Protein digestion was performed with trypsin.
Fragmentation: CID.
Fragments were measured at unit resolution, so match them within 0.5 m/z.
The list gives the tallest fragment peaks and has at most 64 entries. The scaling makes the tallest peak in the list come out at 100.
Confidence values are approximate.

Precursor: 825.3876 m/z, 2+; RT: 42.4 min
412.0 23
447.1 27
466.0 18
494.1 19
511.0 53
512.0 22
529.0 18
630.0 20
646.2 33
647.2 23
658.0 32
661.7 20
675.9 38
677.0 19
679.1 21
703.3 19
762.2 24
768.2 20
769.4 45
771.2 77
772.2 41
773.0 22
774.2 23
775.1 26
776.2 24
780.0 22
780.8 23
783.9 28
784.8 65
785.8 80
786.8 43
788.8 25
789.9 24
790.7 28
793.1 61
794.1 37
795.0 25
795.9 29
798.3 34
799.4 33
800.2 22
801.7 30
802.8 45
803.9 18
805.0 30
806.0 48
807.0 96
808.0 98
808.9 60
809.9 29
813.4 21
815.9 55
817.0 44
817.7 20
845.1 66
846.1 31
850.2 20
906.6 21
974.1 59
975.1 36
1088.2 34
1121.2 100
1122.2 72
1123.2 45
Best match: EGDQVFEAQDEAAIK (fairly high)
Mods: none
Chemical formula: C70H108N18O28
Cleavages seen: 5 of 14
Precursor neutral mass: 1648.761 Da
Order taken from the database: E1-V5, D10-K15
Peaks accounted for:
- 412.0: b4-H2O
- 511.0: b5-H2O
- 529.0: b5
- 646.2: y6
- 658.0: b6-H2O
- 675.9: b6
- 677.0: b6 isotope
- 774.2: y7
- 805.0: b7
- 815.9: p-H2O^2+
- 845.1: y8
- 846.1: y8 isotope
- 974.1: y9
- 975.1: y9 isotope
- 1121.2: y10
- 1122.2: y10 isotope